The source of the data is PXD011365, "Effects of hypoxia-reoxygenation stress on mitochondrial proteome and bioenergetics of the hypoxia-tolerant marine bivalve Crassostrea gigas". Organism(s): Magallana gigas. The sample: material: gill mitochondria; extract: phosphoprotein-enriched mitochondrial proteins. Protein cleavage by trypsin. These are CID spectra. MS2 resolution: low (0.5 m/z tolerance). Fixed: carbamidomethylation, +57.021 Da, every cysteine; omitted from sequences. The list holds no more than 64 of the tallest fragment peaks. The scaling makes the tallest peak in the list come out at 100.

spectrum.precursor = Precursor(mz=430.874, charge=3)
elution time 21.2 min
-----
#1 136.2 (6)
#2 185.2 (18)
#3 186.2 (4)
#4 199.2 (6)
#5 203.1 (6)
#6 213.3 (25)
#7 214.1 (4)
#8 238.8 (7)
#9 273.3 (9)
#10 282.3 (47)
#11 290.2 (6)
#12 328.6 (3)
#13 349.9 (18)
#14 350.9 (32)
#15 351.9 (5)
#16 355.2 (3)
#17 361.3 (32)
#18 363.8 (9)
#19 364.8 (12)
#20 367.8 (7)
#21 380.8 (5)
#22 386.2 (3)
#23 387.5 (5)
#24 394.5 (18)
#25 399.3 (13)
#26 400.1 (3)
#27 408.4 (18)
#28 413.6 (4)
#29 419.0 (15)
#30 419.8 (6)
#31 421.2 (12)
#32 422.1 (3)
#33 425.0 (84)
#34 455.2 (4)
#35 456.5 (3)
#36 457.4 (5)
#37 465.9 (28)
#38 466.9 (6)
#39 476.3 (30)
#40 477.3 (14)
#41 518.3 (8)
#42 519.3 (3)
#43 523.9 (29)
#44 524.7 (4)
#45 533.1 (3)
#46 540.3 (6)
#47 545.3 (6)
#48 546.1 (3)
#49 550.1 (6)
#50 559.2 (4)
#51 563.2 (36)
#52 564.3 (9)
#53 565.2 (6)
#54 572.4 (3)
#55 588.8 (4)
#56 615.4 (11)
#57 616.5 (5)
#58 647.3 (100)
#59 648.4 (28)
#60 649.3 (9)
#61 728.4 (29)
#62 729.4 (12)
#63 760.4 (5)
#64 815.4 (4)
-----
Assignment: IIHGSGYSDADR [confident]
Modifications: none
Elemental formula: C54H83N17O20
Calculated mass: 1289.6000 Da
Matched intensity: 50%
Bonds covered: 6 of 11
Protein: Guanine nucleotide-binding protein subunit alpha (CGI_10011708, K1QAV0)
Residues: 55-66
Protein's organism: Magallana gigas
Neutral mass: 1289.600 Da
Stretches of unproven order: I1-G4, S5-G6, D11-R12
Explained peaks:
-----
#1 136.2 (6) [imm Y]
#2 185.2 (18) [unknown]
#3 186.2 (4) [unknown]
#4 199.2 (6) [a2]
#5 203.1 (6) [unknown]
#6 213.3 (25) [unknown]
#7 214.1 (4) [unknown]
#8 238.8 (7) [unknown]
#9 273.3 (9) [unknown]
#10 282.3 (47) [y5 2+]
#11 290.2 (6) [y2]
#12 328.6 (3) [unknown]
#13 349.9 (18) [unknown]
#14 350.9 (32) [unknown]
#15 351.9 (5) [unknown]
#16 355.2 (3) [unknown]
#17 361.3 (32) [y3]
#18 363.8 (9) [y6 2+]
#19 364.8 (12) [b7 2+]
#20 367.8 (7) [unknown]
#21 380.8 (5) [unknown]
#22 386.2 (3) [unknown]
#23 387.5 (5) [unknown]
#24 394.5 (18) [unknown]
#25 399.3 (13) [b8-H2O 2+]
#26 400.1 (3) [unknown]
#27 408.4 (18) [b8 2+]
#28 413.6 (4) [unknown]
#29 419.0 (15) [unknown]
#30 419.8 (6) [unknown]
#31 421.2 (12) [b4]
#32 422.1 (3) [b4 isotope]
#33 425.0 (84) [parent-H2O 3+]
#34 455.2 (4) [unknown]
#35 456.5 (3) [unknown]
#36 457.4 (5) [unknown]
#37 465.9 (28) [b9 2+]
#38 466.9 (6) [unknown]
#39 476.3 (30) [y4]
#40 477.3 (14) [unknown]
#41 518.3 (8) [unknown]
#42 519.3 (3) [unknown]
#43 523.9 (29) [y10-H2O 2+]
#44 524.7 (4) [unknown]
#45 533.1 (3) [unknown]
#46 540.3 (6) [unknown]
#47 545.3 (6) [y5-H2O]
#48 546.1 (3) [unknown]
#49 550.1 (6) [unknown]
#50 559.2 (4) [unknown]
#51 563.2 (36) [y5]
#52 564.3 (9) [y5 isotope]
#53 565.2 (6) [unknown]
#54 572.4 (3) [unknown]
#55 588.8 (4) [unknown]
#56 615.4 (11) [unknown]
#57 616.5 (5) [unknown]
#58 647.3 (100) [unknown]
#59 648.4 (28) [unknown]
#60 649.3 (9) [unknown]
#61 728.4 (29) [b7]
#62 729.4 (12) [b7 isotope]
#63 760.4 (5) [unknown]
#64 815.4 (4) [b8]
-----